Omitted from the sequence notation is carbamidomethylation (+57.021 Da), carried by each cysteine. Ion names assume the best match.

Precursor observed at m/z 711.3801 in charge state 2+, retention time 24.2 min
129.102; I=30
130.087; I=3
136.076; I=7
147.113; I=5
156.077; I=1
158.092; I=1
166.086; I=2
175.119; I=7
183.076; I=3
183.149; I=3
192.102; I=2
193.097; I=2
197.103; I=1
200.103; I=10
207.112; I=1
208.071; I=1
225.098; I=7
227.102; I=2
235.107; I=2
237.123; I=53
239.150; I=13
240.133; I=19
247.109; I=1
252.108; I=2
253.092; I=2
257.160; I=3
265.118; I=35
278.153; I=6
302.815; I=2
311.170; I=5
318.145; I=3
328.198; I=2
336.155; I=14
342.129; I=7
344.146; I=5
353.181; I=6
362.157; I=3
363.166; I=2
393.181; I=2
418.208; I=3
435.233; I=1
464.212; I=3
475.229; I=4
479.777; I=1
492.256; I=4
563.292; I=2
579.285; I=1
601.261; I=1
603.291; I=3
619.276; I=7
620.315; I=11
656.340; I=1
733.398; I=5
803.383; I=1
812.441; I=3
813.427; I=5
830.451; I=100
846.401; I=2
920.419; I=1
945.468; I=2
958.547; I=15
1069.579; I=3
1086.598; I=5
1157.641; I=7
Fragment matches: {"830.451": "y8", "237.123": "a2", "265.118": "b2", "958.547": "y9", "336.155": "b3", "620.315": "y6", "200.103": "int AQ", "136.076": "imm(Y)", "175.119": "y1", "1157.641": "y11", "733.398": "y7", "813.427": "y8-NH3", "1086.598": "y10", "492.256": "y4", "475.229": "y4-NH3", "418.208": "y3-NH3", "603.291": "y6-NH3", "318.145": "b3-H2O", "1069.579": "y10-NH3", "464.212": "b4", "257.160": "int QK", "563.292": "y5", "363.166": "int YAQ", "235.107": "int YA", "328.198": "int AQK", "158.092": "y1-NH3", "435.233": "y3", "479.777": "y9++", "247.109": "b2-H2O", "207.112": "int YA-CO"}
Best match: TYAQKPIGAGPYR
How sure: high, 99%
Modified residues: none | Monoisotopic mass: 1420.7463 Da | Intensity explained: 67% | Bond coverage: 10 of 12 | Protein match: Nickel/di-oligopepetide ABC transporter, substrate-binding protein (yntA, B4EXB5) | Protein positions: 168-180 | Precursor neutral mass: 1420.746 Da

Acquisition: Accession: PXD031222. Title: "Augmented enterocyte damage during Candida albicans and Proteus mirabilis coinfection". Species in the dataset: Candida albicans and Proteus mirabilis HI4320. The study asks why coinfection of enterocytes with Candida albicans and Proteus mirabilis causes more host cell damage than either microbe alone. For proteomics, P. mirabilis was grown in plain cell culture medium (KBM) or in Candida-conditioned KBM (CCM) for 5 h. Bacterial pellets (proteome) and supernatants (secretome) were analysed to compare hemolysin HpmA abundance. Conditions of this sample: strain: HI4320; medium: KBM cell culture medium; treatment: none (unconditioned medium); time: 5 h. Proteins were cut into peptides with trypsin. The instrument was Q Exactive HF.